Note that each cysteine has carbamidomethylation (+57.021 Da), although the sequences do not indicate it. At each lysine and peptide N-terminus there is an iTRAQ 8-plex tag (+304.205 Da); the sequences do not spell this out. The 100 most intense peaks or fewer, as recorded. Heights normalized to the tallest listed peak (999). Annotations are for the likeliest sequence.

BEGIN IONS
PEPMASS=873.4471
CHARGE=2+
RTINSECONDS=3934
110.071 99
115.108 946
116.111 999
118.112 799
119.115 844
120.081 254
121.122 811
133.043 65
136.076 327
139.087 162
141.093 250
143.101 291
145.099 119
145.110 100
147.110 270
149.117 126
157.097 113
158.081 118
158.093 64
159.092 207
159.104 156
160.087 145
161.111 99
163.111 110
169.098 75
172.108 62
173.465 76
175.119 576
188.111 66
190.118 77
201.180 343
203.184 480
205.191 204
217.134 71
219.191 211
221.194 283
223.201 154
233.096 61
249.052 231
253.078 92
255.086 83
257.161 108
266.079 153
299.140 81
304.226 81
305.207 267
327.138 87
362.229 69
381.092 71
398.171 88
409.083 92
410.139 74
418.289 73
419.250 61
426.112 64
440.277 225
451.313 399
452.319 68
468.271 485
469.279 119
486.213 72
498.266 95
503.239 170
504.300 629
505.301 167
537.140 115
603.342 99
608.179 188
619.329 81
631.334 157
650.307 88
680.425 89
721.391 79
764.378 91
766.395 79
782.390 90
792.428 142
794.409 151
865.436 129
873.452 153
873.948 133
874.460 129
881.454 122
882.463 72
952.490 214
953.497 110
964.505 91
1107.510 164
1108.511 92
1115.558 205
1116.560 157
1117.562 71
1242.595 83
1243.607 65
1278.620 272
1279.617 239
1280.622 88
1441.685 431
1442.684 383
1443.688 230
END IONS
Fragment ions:
175.12 → y1 +R
504.30 → y4 +MVV
619.33 → y5 +D
782.39 → y6 +Y
881.45 → y7 +V
952.49 → y8 +A
1115.56 → y9 +Y
1278.62 → y10 +Y
468.27 → b1 +Y
631.33 → b2 +Y
794.41 → b3 +Y
865.44 → b4 +A
964.51 → b5 +V
1242.60 → b7 +YD
158.09 → y1-NH3
257.16 → y2-NH3
764.38 → y6-H2O
440.28 → a1
603.34 → a2
766.40 → a3
873.45 → prec^2+
398.17 → YYA internal
410.14 → YDM internal
136.08 → imm(Y)
115.11 → reporter ion
116.11 → reporter ion
118.11 → reporter ion
119.12 → reporter ion
121.12 → reporter ion
469.28 → b1 iso1
505.30 → y4 iso1
873.95 → prec^2+ iso1
882.46 → y7 iso1
953.50 → y8 iso1
1116.56 → y9 iso1
1117.56 → y9 iso2
1243.61 → b7 iso1
1279.62 → y10 iso1
1280.62 → y10 iso2
Possible peptides:
1. YYYAVYDMVVR (prob. 99%)
Precursor mass error: -0.3 ppm; Backbone bonds with an ion: 8 of 10; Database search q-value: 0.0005; Measured neutral mass: 1744.880 Da; Stretches of unproven order: M8-V10

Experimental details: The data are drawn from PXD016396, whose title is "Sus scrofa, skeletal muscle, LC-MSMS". Sample organism: Sus scrofa domesticus. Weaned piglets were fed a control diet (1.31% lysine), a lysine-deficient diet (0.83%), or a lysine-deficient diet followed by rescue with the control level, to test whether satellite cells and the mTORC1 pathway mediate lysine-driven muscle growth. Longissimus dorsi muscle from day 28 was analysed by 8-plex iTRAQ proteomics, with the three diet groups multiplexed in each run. The sample: run type: fraction series; strain: Duroc x Landrace x Large White crossbred; material: longissimus dorsi skeletal muscle; multiplexed diets: control (1.31% lysine), lysine deficiency (0.83% lysine), lysine rescue, pooled reference; fraction: 10. Digestion of the proteins employed trypsin. Precursors were fragmented using HCD; instrument: Orbitrap Fusion.